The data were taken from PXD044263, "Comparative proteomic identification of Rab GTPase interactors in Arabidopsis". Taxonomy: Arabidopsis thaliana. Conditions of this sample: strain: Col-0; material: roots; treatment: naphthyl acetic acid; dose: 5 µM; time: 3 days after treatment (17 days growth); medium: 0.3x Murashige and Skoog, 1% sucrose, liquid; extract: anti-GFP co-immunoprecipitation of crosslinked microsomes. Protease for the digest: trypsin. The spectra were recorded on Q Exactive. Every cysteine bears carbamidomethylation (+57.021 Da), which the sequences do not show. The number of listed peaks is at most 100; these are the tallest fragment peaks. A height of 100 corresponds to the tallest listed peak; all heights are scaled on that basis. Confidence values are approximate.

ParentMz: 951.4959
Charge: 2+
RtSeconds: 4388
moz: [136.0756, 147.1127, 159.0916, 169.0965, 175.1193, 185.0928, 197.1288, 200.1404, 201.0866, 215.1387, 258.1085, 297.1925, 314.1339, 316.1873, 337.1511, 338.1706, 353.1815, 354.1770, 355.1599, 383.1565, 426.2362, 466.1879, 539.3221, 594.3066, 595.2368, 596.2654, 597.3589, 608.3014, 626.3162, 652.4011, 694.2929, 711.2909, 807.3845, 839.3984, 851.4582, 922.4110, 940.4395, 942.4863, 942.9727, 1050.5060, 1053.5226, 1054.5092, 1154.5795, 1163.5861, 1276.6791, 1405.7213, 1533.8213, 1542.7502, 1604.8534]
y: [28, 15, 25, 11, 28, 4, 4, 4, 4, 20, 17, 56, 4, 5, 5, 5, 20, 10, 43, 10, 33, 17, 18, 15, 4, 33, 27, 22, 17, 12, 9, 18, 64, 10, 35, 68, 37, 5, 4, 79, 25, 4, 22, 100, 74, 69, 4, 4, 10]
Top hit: EAPAKEILKDLVEMCR (prob. 0.99)
Modifications: only the fixed ones
Molecular formula: C81H140N22O26S2
Monoisotopic mass: 1900.9751 Da
Matched intensity: 65%
Bonds covered: 13 of 15
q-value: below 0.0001
Measured neutral mass: 1900.977 Da
Peak annotations:
169.0965 → int AP
175.1193 → y1
200.1404 → int AK
201.0866 → b2
297.1925 → int PAK
426.2362 → int PAKE
466.1879 → y3
539.3221 → int PAKEI
595.2368 → y4
608.3014 → b6-18
626.3162 → b6
652.4011 → int PAKEIL
694.2929 → y5
807.3845 → y6
851.4582 → y14^2+
922.4110 → y7
942.4863 → parent-18^2+
942.9727 → parent-17^2+
1050.5060 → y8
1163.5861 → y9
1276.6791 → y10
1405.7213 → y11
1533.8213 → y12
1604.8534 → y13